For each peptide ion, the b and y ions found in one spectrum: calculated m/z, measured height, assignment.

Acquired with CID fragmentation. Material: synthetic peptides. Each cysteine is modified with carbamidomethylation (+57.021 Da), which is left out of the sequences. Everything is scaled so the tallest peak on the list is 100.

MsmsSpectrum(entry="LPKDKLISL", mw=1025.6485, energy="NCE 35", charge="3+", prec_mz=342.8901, mz=np.array([132.102, 170.123, 211.144, 219.134, 227.637, 287.202, 291.684, 332.218, 348.226, 404.768, 408.763, 445.302, 448.284, 454.266, 457.289, 573.397, 582.361, 688.424, 695.445, 816.519]), intensity=np.array([16, 1, 5, 13, 1, 1, 1, 1, 4, 34, 25, 1, 100, 1, 95, 1, 1, 1, 2, 1]), label=["y1", "b3++", "b2", "y2", "b4++", "y5++", "b5++", "y3", "b6++", "b7++", "y7++", "y4", "b8++", "b4", "y8++", "y5", "b5", "y6", "b6", "y7"])

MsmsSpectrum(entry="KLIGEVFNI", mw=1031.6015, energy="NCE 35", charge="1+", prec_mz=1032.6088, mz=np.array([355.270, 393.213, 412.292, 492.282, 541.334, 621.324, 640.403, 678.346, 787.471, 791.430, 901.514, 904.514]), intensity=np.array([5, 3, 3, 2, 28, 1, 87, 7, 100, 18, 75, 20]), label=["b3", "y3", "b4", "y4", "b5", "y5", "b6", "y6", "b7", "y7", "b8", "y8"])

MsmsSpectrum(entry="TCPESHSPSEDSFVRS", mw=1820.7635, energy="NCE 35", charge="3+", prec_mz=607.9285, mz=np.array([181.113, 262.086, 262.151, 298.164, 355.677, 356.640, 359.138, 361.219, 400.156, 420.198, 448.682, 463.714, 488.181, 492.198, 508.288, 512.241, 555.757, 556.719, 575.213, 595.320, 614.233, 624.286, 657.749, 667.802, 710.347, 712.272, 731.283, 732.323, 780.817, 780.850, 799.304, 839.389, 858.868, 896.357, 926.421, 983.389, 1023.474, 1110.506, 1112.431, 1227.458, 1247.565, 1334.597]), intensity=np.array([1, 12, 12, 1, 1, 1, 1, 1, 1, 1, 1, 1, 1, 2, 1, 3, 2, 2, 2, 4, 1, 1, 1, 2, 2, 1, 1, 1, 100, 100, 1, 1, 1, 1, 1, 1, 1, 1, 1, 1, 1, 1]), label=["y3++", "b2", "y2", "y5++", "y6++", "b6++", "b3", "y3", "b7++", "y7++", "b8++", "y8++", "b4", "b9++", "y4", "y9++", "y10++", "b10++", "b5", "y5", "b11++", "y11++", "b12++", "y12++", "y6", "b6", "b13++", "y13++", "b14++", "y14++", "b7", "y7", "b15++", "b8", "y8", "b9", "y9", "y10", "b10", "b11", "y11", "y12"])